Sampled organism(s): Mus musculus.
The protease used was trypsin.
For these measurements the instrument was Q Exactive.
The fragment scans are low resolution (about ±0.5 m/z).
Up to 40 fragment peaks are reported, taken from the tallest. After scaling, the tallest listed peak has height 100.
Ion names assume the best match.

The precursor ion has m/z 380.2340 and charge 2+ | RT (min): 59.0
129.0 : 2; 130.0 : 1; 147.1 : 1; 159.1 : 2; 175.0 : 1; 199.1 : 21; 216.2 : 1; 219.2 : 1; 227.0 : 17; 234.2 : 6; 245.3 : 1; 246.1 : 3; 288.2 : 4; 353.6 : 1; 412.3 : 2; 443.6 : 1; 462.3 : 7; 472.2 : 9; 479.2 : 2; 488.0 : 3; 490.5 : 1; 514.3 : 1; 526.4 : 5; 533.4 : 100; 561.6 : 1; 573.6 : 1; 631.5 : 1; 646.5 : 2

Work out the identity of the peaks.
234.2 is y2 +SK, 462.3 is y4 +ID, 533.4 is y5 +A, 646.5 is y6 +I, 526.4 is b5, 199.1 is a2

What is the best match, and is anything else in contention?
LIAIDSK (99%)

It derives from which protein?
Complement C3 (C3, Q2UVX4, Bos taurus), residues 1091 to 1097.

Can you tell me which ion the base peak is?
The ion y5 gives the peak at m/z 533.4; it corresponds to the last 5 residues (AIDSK), charge 1+.

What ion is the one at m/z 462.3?
That's y4 at m/z 462.3, in other words the last 4 residues (IDSK), charge 1+.